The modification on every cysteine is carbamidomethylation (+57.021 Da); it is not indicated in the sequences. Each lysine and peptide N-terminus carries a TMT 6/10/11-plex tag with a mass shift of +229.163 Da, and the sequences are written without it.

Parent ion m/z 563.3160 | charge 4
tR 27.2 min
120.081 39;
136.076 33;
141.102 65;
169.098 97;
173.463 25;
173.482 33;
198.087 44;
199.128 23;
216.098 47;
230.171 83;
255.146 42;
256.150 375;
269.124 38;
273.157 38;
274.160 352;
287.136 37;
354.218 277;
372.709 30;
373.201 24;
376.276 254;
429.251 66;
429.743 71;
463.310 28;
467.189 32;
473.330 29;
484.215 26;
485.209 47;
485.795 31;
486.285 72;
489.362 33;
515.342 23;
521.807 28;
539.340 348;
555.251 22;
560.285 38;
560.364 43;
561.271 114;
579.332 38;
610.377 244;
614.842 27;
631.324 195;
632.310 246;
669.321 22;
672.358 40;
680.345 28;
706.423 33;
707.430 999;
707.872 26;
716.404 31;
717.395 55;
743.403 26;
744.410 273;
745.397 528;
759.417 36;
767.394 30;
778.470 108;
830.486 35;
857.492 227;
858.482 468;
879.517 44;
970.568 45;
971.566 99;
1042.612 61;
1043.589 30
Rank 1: DTN(deam)ALLLAGSANTAPAYK (0.95)
Modified residues: deamidation on N3
Calculated mass: 2249.2309 Da
Precursor mass error: +1.8 ppm
Intensity explained: 62%
Bonds covered: 12 of 17
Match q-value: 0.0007
Fragment matches:
120.081 39 = ?;
136.076 33 = imm. Y;
141.102 65 = internal AP-CO;
169.098 97 = internal AP;
173.463 25 = ?;
173.482 33 = ?;
198.087 44 = internal NT-H2O;
199.128 23 = ?;
216.098 47 = internal NT;
230.171 83 = cleaved tag;
255.146 42 = ?;
256.150 375 = ?;
269.124 38 = internal ANT-H2O;
273.157 38 = ?;
274.160 352 = ?;
287.136 37 = internal ANT;
354.218 277 = y4++;
372.709 30 = ?;
373.201 24 = ?;
376.276 254 = y1;
429.251 66 = ?;
429.743 71 = ?;
463.310 28 = ?;
467.189 32 = ?;
473.330 29 = ?;
484.215 26 = ?;
485.209 47 = ?;
485.795 31 = ?;
486.285 72 = ?;
489.362 33 = ?;
515.342 23 = ?;
521.807 28 = ?;
539.340 348 = y2;
555.251 22 = ?;
560.285 38 = ?;
560.364 43 = ?;
561.271 114 = b3;
579.332 38 = ?;
610.377 244 = y3;
614.842 27 = ?;
631.324 195 = ?;
632.310 246 = b4;
669.321 22 = ?;
672.358 40 = ?;
680.345 28 = ?;
706.423 33 = ?;
707.430 999 = y4;
707.872 26 = ?;
716.404 31 = ?;
717.395 55 = a5;
743.403 26 = ?;
744.410 273 = ?;
745.397 528 = b5;
759.417 36 = ?;
767.394 30 = ?;
778.470 108 = y5;
830.486 35 = a6;
857.492 227 = ?;
858.482 468 = b6;
879.517 44 = y6;
970.568 45 = ?;
971.566 99 = b7;
1042.612 61 = b8;
1043.589 30 = ?

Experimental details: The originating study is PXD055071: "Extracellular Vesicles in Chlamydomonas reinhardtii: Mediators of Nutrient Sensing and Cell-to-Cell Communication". Sample from Chlamydomonas reinhardtii. Recorded for this sample: material: extracellular vesicles from culture medium. Protease used: trypsin. Spectra were recorded on Orbitrap Fusion using HCD fragmentation.